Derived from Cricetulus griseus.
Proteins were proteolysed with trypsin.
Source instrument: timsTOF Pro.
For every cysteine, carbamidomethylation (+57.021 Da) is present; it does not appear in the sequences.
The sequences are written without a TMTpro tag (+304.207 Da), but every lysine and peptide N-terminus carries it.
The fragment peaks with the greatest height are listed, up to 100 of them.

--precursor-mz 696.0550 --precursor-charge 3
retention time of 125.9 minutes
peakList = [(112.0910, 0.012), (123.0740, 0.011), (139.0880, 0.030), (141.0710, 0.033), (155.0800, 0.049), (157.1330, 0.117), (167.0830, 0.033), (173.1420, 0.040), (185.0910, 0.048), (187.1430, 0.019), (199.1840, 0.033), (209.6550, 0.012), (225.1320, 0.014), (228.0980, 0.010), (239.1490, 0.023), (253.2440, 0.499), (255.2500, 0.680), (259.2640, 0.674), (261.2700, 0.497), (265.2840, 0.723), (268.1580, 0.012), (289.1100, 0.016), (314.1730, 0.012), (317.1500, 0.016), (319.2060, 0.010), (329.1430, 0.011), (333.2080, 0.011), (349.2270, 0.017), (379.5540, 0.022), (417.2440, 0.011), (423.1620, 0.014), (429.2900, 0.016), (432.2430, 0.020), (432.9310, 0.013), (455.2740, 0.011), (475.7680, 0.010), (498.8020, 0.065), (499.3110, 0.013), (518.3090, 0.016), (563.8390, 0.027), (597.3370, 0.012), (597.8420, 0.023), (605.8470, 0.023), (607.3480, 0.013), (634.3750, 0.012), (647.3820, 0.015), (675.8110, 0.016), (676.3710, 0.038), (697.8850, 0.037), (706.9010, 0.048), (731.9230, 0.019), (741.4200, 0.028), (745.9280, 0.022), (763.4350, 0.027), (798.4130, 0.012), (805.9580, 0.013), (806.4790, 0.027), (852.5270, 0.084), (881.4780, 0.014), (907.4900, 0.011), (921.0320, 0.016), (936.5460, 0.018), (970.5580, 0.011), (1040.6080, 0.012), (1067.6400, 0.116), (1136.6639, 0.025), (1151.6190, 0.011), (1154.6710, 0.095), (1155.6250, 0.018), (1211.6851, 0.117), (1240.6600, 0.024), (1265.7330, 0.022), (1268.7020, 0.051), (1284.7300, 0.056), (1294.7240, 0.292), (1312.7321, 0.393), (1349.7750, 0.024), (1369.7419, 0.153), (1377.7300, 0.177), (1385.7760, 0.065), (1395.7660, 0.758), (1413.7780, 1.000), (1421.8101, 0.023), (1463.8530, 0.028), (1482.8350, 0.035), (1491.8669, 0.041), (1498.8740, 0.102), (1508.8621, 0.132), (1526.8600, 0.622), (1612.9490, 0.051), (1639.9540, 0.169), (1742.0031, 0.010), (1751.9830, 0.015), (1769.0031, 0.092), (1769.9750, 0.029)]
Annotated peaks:
| m/z | ion |
|---|---|
| 852.5270 | b2 |
| 498.8020 | b4++ |
| 1067.6400 | b5 |
| 1154.6710 | b6 |
| 1211.6851 | b7 |
| 1312.7321 | b8 |
| 1413.7780 | b9 |
| 1526.8600 | b10 |
| 1639.9540 | b11 |
| 1769.0031 | b12 |
| 1136.6639 | b6-H2O |
| 597.3370 | b7-H2O++ |
| 597.8420 | b7-NH3++ |
| 1294.7240 | b8-H2O |
| 1395.7660 | b9-H2O |
| 1508.8621 | b10-H2O |
| 1751.9830 | b12-NH3 |
| 1498.8740 | a10 |
| 314.1730 | internal LEA |
What it could be:
1. KDGSASGTTLLEALD (very high, 99%)
Mods: only the fixed ones
Monoisotopic mass: 2085.1451 Da